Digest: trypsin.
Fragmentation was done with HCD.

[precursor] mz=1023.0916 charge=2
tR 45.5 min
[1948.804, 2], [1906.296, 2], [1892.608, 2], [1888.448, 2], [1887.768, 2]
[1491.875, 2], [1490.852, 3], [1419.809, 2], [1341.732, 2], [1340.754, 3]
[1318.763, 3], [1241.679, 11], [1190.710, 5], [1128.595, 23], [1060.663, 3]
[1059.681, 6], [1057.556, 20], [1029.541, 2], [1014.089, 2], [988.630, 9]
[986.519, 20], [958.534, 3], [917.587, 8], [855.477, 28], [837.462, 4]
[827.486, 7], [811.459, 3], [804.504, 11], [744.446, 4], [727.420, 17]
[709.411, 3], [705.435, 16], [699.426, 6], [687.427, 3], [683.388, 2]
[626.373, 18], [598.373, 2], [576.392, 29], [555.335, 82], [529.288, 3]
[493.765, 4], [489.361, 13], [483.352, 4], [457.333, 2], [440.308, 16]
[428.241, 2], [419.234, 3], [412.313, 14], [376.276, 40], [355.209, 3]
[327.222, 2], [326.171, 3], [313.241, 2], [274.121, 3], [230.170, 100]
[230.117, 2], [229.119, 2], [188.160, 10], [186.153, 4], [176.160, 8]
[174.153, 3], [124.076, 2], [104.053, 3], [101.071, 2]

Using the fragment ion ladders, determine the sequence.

For the precursor at m/z 1023.0916 in charge state 2+, the neutral mass is 2044.169 Da.

Series: y; read from: C-terminus; start: water plus a proton (19.018):
y1 376.276: +357.258 = K(+229.16)
y2 489.361: +113.085 = L/I
y3 576.392: +87.031 = S
y4 705.435: +129.043 = E
y5 804.504: +99.069 = V
y6 917.587: +113.083 = L/I
y7 988.630: +71.043 = A
y9 1190.710: +202.080 = a mass that would fit A + M, or C + V, or T + T
y10 1318.763: +128.053 = Q
y11 1419.809: +101.046 = T
y12 1490.852: +71.043 = A
The gap from the last y ion to the whole peptide (MH+) is 554.32, which corresponds to a gap (residues unknown)

b-ion ladder, read starting at the N-terminus, from a single proton (1.007):
b1 327.222: +326.215 = P with the terminal +229.16
b2 440.308: +113.086 = L/I
b3 555.335: +115.027 = D
b4 626.373: +71.038 = A
b5 727.420: +101.047 = T
b6 855.477: +128.057 = Q
b7 986.519: +131.042 = M
b8 1057.556: +71.037 = A
b9 1128.595: +71.039 = A
b10 1241.679: +113.084 = L/I
b11 1340.754: +99.075 = V

The assignment is [TMT6plex]-PLDATQMAALVESLK[TMT6plex], and calculation gives its mass as 2044.164 Da. The masses do not tell L from I, so that choice is not read from the ladders.

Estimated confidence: 99%
Peak labels: 230.170 -> whole tag, 555.335 -> b3+, 376.276 -> y1+, 576.392 -> y3+, 855.477 -> b6+, 1128.595 -> b9+, 1057.556 -> b8+, 986.519 -> b7+, 626.373 -> b4+, 727.420 -> b5+, 705.435 -> y4+, 440.308 -> b2+, 412.313 -> a2+, 489.361 -> y2+, 1241.679 -> b10+, 804.504 -> y5+, 988.630 -> y7+, 917.587 -> y6+, 827.486 -> a6+, 699.426 -> a5+, 1190.710 -> y9+, 837.462 -> b6-H2O+, 1340.754 -> b11+, 709.411 -> b5-H2O+, 104.053 -> immonium M, 1318.763 -> y10+, 1490.852 -> y12+, 687.427 -> y4-H2O+, 274.121 -> int. MAA, 327.222 -> b1+, 101.071 -> immonium Q, 1014.089 -> precursor-H2O++, 598.373 -> a4+, 1419.809 -> y11+, 229.119 -> int. LD